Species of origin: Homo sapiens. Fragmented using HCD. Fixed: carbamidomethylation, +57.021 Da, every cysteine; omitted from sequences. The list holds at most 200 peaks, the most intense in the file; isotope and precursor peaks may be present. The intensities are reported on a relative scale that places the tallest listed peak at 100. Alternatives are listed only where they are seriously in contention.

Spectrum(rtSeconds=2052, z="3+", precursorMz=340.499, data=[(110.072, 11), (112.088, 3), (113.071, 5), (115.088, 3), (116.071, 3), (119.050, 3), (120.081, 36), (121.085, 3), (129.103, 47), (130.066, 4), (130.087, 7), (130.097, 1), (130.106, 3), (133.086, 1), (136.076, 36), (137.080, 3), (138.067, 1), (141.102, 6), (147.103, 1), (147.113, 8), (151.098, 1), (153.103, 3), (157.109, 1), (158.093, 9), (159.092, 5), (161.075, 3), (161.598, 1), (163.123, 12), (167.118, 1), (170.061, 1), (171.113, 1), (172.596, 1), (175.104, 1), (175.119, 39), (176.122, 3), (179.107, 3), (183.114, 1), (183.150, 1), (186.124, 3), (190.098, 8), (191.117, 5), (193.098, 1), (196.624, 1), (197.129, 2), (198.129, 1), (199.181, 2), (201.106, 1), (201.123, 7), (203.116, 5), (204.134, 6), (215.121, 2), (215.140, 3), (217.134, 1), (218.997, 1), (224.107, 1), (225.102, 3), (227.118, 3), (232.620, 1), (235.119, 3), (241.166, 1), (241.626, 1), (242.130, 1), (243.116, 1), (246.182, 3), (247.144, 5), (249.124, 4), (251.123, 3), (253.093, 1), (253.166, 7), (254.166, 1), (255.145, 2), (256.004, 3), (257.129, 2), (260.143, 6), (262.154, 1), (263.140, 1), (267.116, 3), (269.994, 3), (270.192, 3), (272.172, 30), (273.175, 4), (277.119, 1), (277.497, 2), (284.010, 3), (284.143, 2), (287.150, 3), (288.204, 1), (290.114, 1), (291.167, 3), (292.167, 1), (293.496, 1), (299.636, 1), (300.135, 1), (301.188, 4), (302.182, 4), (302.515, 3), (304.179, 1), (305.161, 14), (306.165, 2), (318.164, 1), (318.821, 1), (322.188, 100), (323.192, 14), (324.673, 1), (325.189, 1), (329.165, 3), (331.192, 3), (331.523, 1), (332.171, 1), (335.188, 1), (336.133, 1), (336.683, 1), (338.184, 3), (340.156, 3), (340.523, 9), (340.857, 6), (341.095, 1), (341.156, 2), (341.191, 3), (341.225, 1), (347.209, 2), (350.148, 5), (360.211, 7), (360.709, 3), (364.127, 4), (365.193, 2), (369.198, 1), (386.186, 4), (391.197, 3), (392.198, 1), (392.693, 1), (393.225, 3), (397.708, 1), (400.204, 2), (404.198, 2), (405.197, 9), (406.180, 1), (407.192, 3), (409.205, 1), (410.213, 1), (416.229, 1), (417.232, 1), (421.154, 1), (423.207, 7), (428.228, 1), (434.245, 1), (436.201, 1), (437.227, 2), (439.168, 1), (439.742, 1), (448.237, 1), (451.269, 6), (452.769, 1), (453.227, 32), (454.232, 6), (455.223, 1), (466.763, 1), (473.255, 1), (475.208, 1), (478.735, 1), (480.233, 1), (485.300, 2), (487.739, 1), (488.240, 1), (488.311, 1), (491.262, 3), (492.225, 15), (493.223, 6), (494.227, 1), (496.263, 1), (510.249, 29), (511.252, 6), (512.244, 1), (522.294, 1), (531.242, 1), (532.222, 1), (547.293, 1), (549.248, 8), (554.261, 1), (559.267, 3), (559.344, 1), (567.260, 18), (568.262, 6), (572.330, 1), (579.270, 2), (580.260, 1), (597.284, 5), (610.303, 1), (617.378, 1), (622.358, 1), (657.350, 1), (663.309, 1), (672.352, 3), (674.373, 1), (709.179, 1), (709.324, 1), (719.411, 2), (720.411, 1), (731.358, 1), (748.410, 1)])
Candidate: KMYSGMFR (99%)
Calculated monoisotopic mass: 1018.4728 Da
Matched intensity: 48%
Cleavages seen: 6 of 7
Order taken from the database: K1-M2
Ion assignments:
322.188 → y2
175.119 → y1
136.076 → immonium Y
120.081 → immonium F
453.227 → y3
510.249 → y4
567.260 → b5
492.225 → b4-H2O
305.161 → y2-NH3
323.192 → y2 isotope
158.093 → y1-NH3
405.197 → b3-H2O
549.248 → b5-H2O
423.207 → b3
511.252 → y4 isotope
568.262 → b5 isotope
454.232 → y3 isotope
260.143 → b2
597.284 → y5
121.085 → immonium F isotope
137.080 → immonium Y isotope
112.088 → immonium R-NH3
176.122 → y1 isotope
227.118 → y3 2+
306.165 → y2-NH3 isotope
579.270 → y5-H2O
157.109 → y1-H2O
242.130 → b2-H2O
243.116 → b2-NH3
436.201 → y3-NH3
304.179 → y2-H2O
439.168 → internal MYSG
580.260 → y5-NH3
161.598 → y2 2+
406.180 → b3-NH3